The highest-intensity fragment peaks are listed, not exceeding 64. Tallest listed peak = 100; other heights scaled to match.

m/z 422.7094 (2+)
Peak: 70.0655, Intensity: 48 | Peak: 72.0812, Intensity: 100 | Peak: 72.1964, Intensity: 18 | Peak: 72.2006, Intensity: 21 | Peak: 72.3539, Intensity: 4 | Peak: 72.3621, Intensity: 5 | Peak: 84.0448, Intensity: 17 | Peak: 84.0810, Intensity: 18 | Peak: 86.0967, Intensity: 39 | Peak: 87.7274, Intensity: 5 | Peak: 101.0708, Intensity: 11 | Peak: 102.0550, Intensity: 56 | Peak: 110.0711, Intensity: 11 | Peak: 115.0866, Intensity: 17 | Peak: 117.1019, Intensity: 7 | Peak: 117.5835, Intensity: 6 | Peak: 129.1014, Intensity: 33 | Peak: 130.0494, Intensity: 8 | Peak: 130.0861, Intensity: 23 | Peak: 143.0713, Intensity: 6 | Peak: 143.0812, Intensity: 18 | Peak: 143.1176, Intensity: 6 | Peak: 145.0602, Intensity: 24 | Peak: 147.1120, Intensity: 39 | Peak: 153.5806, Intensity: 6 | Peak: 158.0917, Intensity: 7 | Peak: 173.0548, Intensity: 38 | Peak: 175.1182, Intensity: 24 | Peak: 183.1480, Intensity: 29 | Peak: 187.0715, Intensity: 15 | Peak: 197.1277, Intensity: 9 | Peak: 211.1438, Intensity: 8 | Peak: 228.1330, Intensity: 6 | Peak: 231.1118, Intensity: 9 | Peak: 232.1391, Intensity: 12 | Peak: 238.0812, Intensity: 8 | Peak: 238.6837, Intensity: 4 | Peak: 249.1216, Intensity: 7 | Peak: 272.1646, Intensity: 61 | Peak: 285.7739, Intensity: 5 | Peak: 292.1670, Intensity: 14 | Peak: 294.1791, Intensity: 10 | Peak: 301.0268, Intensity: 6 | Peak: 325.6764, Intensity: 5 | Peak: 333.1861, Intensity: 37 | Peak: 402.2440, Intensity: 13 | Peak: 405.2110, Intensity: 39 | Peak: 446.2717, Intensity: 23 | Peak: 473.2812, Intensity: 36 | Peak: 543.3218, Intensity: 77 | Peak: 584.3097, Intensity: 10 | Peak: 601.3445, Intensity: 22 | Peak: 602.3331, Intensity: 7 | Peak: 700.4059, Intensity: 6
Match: DGEPIGTR
Probability: 0.99
Not ruled out: none
Molecular formula: C34H57N11O14
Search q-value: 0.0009
Identified fragments: 543.3218 y5+, 272.1646 y5++, 102.0550 imm. E, 70.0655 imm. P, 86.0967 imm. L/I, 173.0548 b2+, 333.1861 y3+, 145.0602 a2+, 175.1182 y1+, 446.2717 y4+, 84.0448 imm. E-H2O, 158.0917 y1-NH3+

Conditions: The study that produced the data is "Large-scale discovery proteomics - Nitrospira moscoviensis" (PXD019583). Sample source (organism): Nitrospira moscoviensis. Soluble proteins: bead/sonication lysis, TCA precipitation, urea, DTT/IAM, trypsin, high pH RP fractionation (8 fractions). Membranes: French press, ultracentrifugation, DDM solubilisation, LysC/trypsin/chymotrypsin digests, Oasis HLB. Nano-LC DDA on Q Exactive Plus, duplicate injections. Recorded for this sample: run type: fraction series; strain: M-1; genome: NZ_CP011801.1; material: cells; medium: NOB mineral salts medium with nitrite; setting: membrane bioreactor, steady state; extract: soluble protein fraction, high pH reversed-phase fractionated; fraction: high pH fraction 8. Proteolytic enzyme: trypsin.